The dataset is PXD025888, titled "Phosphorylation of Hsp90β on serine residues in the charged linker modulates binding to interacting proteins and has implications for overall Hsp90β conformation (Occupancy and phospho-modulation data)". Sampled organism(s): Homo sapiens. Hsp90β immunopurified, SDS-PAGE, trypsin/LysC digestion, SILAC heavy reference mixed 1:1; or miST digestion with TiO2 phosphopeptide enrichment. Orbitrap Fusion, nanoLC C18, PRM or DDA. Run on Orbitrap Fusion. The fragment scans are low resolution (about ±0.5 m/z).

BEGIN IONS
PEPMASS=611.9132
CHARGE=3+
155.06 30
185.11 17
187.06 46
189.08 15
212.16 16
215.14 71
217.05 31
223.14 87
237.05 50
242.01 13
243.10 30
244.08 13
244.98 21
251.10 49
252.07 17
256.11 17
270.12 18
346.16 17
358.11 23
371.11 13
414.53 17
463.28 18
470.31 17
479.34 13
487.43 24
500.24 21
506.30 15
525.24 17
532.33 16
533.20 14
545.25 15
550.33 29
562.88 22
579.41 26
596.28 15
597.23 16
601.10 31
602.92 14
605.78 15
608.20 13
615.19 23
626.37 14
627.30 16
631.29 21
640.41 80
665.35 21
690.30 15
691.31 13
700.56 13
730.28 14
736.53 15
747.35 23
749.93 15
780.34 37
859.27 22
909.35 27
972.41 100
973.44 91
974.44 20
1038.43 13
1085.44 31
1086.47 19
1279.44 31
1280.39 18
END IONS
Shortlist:
  IEDVGS[Phospho]DEEDDSGK[Label:13C(6)15N(2)]DK[Label:13C(6)15N(2)] (prob. 99%)
Neutral mass: 1832.718 Da
Annotated peaks:
y1: 155.06
a2: 215.14
b2: 243.10
y2: 270.12
b3: 358.11
y4: 463.28
y5: 550.33
p-H3PO4³⁺: 579.41
y12-H3PO4²⁺: 640.41
y6: 665.35
y14-H3PO4²⁺: 747.35
y7: 780.34
y8: 909.35
y9: 1038.43
y12-H3PO4: 1279.44
y12-H3PO4 iso1: 1280.39